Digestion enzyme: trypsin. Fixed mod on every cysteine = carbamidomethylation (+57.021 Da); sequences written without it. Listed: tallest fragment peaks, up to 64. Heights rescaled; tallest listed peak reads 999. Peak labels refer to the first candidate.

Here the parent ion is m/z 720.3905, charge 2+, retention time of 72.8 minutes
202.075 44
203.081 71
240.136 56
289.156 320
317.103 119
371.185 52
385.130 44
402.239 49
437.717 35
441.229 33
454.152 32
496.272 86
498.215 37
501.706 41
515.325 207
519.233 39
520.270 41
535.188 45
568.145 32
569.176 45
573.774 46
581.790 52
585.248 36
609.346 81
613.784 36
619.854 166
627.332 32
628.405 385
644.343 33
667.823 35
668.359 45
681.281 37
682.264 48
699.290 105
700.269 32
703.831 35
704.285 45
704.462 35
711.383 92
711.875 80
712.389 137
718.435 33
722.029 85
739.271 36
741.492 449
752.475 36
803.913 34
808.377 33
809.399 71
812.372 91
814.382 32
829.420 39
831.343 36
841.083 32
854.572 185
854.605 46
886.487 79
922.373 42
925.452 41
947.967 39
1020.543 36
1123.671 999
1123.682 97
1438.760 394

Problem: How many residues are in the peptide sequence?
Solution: The peptide is 14 residues long.

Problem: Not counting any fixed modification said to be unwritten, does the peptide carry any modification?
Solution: No, none to report.

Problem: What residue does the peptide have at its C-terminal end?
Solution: R, arginine.

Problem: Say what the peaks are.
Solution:
mz,ion
289.156,y3
317.103,b3
385.130,internal DPGD
402.239,y4
454.152,b5-NH3
496.272,internal PGDII
515.325,y5
569.176,b6-NH3
619.854,y12²⁺
628.405,y6
681.281,b7-H2O
682.264,b7-NH3
699.290,b7
711.383,prec-H2O²⁺
711.875,prec-NH3²⁺
741.492,y7
812.372,b8
854.572,y8
925.452,b9
1123.682,y11

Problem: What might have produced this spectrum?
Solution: NSDPGDIIILLGGR [high, 99%]

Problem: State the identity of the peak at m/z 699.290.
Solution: The annotation at m/z 699.290 is b7, which stands for the first 7 residues (NSDPGDI), charge 1+.